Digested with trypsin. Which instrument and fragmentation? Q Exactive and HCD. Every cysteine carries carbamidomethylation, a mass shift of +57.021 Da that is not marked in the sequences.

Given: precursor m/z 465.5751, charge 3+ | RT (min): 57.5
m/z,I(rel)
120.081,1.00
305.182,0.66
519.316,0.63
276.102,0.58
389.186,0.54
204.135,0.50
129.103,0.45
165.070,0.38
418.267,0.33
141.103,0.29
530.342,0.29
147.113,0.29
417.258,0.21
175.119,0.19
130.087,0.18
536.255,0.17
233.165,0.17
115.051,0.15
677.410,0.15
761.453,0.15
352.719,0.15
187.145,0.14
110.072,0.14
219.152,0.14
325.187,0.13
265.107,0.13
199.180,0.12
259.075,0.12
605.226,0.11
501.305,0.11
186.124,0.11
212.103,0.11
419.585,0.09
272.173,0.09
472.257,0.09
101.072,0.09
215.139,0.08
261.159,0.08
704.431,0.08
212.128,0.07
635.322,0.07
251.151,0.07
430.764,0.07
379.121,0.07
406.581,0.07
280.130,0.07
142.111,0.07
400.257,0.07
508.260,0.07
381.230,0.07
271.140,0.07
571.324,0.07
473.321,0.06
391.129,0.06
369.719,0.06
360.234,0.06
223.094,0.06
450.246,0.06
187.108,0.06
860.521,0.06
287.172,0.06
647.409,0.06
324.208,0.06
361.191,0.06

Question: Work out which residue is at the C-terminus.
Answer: Arginine, symbol R.

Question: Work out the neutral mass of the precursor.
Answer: 1393.703 Da. Working: subtract the proton mass 1.00728 from the m/z, then multiply by 3.

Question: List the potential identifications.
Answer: M[Oxidation]QDVDLFIK[GG]R - 99%

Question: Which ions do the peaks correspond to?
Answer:
101.072,imm Q
120.081,imm F
175.119,y1
212.103,b2-CH4SO
259.075,b2-NH3
276.102,b2
391.129,b3
417.258,y2
530.342,y3
605.226,b5
677.410,y4